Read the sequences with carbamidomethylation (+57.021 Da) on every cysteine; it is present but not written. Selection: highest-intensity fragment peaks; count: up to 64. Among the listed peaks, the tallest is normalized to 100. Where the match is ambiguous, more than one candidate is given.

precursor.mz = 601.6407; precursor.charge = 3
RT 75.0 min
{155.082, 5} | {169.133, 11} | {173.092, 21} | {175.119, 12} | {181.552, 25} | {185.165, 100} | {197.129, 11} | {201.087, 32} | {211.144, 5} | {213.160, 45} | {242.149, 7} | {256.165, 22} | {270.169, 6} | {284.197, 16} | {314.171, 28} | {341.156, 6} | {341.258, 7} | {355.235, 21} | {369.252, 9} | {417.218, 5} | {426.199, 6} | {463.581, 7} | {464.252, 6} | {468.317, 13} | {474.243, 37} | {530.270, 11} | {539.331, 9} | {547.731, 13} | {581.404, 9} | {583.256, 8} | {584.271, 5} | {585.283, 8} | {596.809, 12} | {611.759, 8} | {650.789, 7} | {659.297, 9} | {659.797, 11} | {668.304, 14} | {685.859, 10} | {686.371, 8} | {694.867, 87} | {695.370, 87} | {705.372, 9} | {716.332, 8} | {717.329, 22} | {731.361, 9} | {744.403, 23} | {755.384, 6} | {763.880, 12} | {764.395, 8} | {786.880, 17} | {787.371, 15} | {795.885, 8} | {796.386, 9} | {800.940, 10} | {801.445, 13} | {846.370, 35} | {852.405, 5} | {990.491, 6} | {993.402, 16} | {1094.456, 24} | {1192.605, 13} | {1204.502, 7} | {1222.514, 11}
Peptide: VIAALLQTM(+15.99)EDQGNQR - 99%
Theoretical neutral mass: 1801.8992 Da | Mass error: +0.6 ppm | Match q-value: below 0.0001 | Protein: Importin-5 (Ipo5, Q8BKC5) | Position in protein: 442-457 | Protein's organism: Mus musculus | Observed mass: 1801.900 Da | Order not shown by the fragments: V1-I2, D11-Q12, N14-Q15
Identified fragments:
175.119	y_1
417.218	y_3
474.243	y_4
717.329	y_6
846.370	y_7
993.402	y_8
1094.456	y_9
547.731	y_9^2
1222.514	y_10
611.759	y_10^2
668.304	y_11^2
795.885	y_14^2
213.160	b_2
284.197	b_3
355.235	b_4
468.317	b_5
581.404	b_6
1204.502	y_10-18
659.297	y_11-18^2
716.332	y_12-17^2
763.880	y_14-64^2
786.880	y_14-18^2
787.371	y_14-17^2
185.165	a_2
242.149	internal LQ
256.165	internal IAA
369.252	internal IAAL
659.797	y_11-18^2 13C
796.386	y_14^2 13C

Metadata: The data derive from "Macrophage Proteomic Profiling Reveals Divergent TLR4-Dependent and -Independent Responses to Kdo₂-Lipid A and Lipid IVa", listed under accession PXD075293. The sample was obtained from Mus musculus. Experimental condition: strain: immortalized bone-marrow-derived macrophages (iBMDM); material: cells; genotype: wild type; treatment: Pam3CSK4 priming then transfected Kdo2-lipid A (double stimulation); time: 6 h priming then 24 h transfection. The protease here was trypsin. The measurements used LTQ Orbitrap Elite as the mass spectrometer and HCD for fragmentation.